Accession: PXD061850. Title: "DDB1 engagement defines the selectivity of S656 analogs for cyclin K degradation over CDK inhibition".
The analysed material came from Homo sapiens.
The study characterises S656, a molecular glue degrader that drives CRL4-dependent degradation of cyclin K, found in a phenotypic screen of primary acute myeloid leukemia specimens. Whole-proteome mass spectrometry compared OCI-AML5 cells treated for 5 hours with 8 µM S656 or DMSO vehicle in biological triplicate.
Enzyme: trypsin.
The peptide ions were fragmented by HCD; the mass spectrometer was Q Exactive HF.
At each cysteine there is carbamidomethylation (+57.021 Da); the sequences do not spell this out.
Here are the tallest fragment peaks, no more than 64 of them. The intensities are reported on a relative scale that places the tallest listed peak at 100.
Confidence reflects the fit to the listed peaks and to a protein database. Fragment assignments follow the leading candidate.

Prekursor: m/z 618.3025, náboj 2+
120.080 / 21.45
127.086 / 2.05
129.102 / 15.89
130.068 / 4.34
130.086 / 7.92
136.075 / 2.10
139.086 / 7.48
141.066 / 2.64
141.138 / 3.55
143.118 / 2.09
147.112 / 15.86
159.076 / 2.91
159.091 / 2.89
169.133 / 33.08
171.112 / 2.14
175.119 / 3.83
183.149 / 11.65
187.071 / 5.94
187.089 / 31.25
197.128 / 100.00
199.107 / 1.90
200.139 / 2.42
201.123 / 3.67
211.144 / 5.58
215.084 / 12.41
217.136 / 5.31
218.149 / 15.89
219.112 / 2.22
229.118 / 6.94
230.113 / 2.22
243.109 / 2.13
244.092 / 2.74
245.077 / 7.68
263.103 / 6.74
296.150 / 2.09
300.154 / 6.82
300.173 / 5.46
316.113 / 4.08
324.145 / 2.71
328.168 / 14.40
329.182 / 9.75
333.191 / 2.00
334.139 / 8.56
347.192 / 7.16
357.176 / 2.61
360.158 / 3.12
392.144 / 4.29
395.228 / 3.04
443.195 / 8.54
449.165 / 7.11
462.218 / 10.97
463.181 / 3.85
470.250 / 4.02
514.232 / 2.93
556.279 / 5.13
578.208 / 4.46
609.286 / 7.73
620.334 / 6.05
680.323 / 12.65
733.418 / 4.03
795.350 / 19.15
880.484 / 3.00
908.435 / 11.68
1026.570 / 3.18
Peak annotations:
147.112  y1 +K
218.149  y2 +A
347.192  y3 +E
462.218  y4 +D
609.286  y5 +F
680.323  y6 +A
795.350  y7 +D
908.435  y8 +I
197.128  b2 +(+26.02)-LG
328.168  b3 +M
556.279  b5 +ID
129.102  y1-H2O
130.086  y1-NH3
200.139  y2-H2O
201.123  y2-NH3
329.182  y3-H2O
169.133  a2
300.173  a3
159.076  int. DA-CO
187.071  int. DA
219.112  int. AF
229.118  int. ID
245.077  int. DE
263.103  int. FD
300.154  int. IDA
316.113  int. DEA
334.139  int. DAF
360.158  int. MID
392.144  int. FDE
449.165  int. DAFD
463.181  int. AFDE
120.080  Imm-F
Proposed peptide: (+26.02)-LGMIDAFDEAK, 90%
Mods: an acetaldehyde adduct on the N-terminus; Calculated monoisotopic mass: 1234.5904 Da; Precursor error: +0.1 ppm; Share of listed intensity explained: 71%; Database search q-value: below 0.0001; From protein: Serpin B8 (SERPINB8, P50452); Location: 286-296; Neutral mass: 1234.590 Da; Order taken from the database: L1-G2